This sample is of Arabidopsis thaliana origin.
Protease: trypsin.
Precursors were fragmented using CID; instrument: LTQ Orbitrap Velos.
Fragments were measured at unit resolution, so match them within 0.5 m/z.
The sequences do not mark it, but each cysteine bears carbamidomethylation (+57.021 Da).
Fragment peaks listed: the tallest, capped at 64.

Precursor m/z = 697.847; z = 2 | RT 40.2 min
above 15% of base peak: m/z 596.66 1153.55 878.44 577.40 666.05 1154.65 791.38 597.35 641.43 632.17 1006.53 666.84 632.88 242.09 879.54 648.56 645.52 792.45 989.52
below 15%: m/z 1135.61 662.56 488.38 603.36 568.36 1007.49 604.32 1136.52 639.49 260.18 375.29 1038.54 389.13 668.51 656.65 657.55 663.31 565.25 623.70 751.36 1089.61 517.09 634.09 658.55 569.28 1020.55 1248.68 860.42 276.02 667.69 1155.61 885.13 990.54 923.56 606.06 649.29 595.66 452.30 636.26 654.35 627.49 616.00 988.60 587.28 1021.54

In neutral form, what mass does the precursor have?
M = (m/z − 1.00728) × 2 = 1393.679 Da.

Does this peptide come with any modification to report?
Yes. What should be reported: oxidation on M3.

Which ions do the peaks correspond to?
260.18 -> y2 +LK, 375.29 -> y3 +D, 488.38 -> y4 +L, 603.36 -> y5 +D, 791.38 -> y7 +ST, 878.44 -> y8 +S, 1006.53 -> y9 +Q, 1153.55 -> y10 +M[Oxidation], 577.40 -> y10++, 641.43 -> y11++ +Q, 242.09 -> b2 +IQ, 389.13 -> b3 +M[Oxidation], 604.32 -> b5 +QS, 1020.55 -> b9, 1135.61 -> b10 +D, 1248.68 -> b11 +L, 860.42 -> y8-H2O, 988.60 -> y9-H2O, 989.52 -> y9-NH3, 587.28 -> b5-NH3, 879.54 -> y8 iso1, 990.54 -> y9-NH3 iso1, 1007.49 -> y9 iso1, 1021.54 -> b9 iso1, 1154.65 -> y10 iso1

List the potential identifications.
IQM[Oxidation]QSSTDLDLK
Confidence in the match: 99%
Not ruled out: none in contention